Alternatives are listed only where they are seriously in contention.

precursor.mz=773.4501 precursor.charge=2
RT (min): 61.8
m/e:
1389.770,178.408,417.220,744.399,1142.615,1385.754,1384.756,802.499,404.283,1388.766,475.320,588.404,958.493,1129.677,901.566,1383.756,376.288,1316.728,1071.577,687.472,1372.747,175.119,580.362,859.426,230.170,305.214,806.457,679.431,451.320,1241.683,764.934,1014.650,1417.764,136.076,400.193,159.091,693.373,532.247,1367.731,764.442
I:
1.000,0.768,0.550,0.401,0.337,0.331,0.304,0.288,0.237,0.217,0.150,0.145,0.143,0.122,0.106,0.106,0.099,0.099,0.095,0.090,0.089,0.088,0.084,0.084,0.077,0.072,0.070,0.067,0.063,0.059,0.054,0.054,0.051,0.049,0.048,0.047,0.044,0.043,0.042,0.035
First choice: (tmtpro)-VAIVDVIDQNR, 99%
Modified residues: a TMTpro tag on the N-terminus
Molecular formula: C61[13C]7H117N17[15N]2O21
Share of listed intensity explained: 48%
Cleavages seen: 9 of 10
Organism: Homo sapiens
Peptide ends: one end was not made by the enzyme
Stretches of unproven order: Q9-N10
Identified fragments: y1 175.119, whole tag 305.214, a1 376.288, y3-NH3 400.193, b1 404.283, y3 417.220, b2 475.320, y4 532.247, b3 588.404, b4 687.472, y6 744.399, p-H2O²⁺ 764.442, p-NH3²⁺ 764.934, b5 802.499, y7 859.426, b6 901.566, y8 958.493, b7 1014.650, y9 1071.577, b8 1129.677, y10 1142.615

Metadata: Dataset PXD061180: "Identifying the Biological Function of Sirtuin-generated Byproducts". Taxonomy: Homo sapiens. The sample: strain: HCT116; material: cell lysate; extract: soluble fraction after 48-58 °C heat gradient; multiplexed treatments: water control, O-acetyl-ADP-ribose, ADP-ribose, nicotinamide, NAD, AMP (1 mM each). The digest was prepared with trypsin. Acquisition: HCD on Orbitrap Fusion Lumos.